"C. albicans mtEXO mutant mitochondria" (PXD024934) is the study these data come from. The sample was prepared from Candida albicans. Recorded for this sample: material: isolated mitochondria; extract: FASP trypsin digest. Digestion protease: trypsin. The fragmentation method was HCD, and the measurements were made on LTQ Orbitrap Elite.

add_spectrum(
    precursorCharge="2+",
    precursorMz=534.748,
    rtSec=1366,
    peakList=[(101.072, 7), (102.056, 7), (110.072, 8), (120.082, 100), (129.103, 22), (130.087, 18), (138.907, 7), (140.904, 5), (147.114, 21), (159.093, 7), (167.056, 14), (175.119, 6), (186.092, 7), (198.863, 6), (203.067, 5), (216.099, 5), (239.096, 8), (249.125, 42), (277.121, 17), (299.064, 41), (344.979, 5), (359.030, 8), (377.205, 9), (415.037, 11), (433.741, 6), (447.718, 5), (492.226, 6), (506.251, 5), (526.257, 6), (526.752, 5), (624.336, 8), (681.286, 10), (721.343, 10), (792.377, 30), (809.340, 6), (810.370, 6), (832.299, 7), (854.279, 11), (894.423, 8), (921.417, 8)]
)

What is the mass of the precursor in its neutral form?
1067.481 Da, which is the difference m/z − 1.00728 multiplied by 2.

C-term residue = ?
Lysine (K)

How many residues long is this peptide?
Number of residues: 9.

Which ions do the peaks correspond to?
147.114 y(1) +K, 377.205 y(3) +TE, 506.251 y(4) +E, 721.343 y(6) +SQ, 792.377 y(7) +A, 921.417 y(8) +E, 277.121 b(2) +FE, 129.103 y(1)-H2O, 130.087 y(1)-NH3, 249.125 a(2), 216.099 int(SQ), 101.072 immonium Q, 102.056 immonium E, 120.082 immonium F

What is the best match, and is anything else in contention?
{"FEASQETEK": 0.99}